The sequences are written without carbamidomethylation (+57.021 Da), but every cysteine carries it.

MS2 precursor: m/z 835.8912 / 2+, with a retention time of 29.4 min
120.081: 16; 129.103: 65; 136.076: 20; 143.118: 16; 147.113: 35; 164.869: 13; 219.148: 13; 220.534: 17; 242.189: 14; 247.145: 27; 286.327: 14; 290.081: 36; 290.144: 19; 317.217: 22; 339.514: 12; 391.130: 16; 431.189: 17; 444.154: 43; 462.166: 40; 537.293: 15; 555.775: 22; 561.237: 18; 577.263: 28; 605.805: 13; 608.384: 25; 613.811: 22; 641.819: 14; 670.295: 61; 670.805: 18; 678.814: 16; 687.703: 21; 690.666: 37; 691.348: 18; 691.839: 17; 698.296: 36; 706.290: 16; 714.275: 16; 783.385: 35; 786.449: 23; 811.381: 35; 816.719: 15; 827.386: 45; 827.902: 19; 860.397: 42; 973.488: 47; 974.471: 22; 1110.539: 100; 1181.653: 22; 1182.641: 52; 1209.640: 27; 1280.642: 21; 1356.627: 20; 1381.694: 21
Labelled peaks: y1 (147.11), y3 (317.22), y5 (537.29), y7 (860.40), y8 (973.49), y9 (1110.54), y9(2+) (555.78), y11 (1280.64), y12 (1381.69), y12(2+) (691.35), b2 (290.08), b3 (391.13), b4 (462.17), b5 (561.24), b6 (698.30), b7 (811.38), b12(2+) (706.29), y1-H2O (129.10), y2-H2O (242.19), b4-H2O (444.15), a6 (670.30), a7 (783.39), precursor-NH3(2+) (827.39), immonium Y (136.08)
Possible peptides:
1. CETAVHICYGYGIK (confidence 99%)
PTMs: only the fixed ones
Molecular formula: C73H111N19O22S2
Error: +5.1 ppm
Bond coverage: 10 of 13
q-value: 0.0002

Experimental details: Digestion: trypsin. The instrument was LTQ Orbitrap Elite, and the fragmentation method was HCD.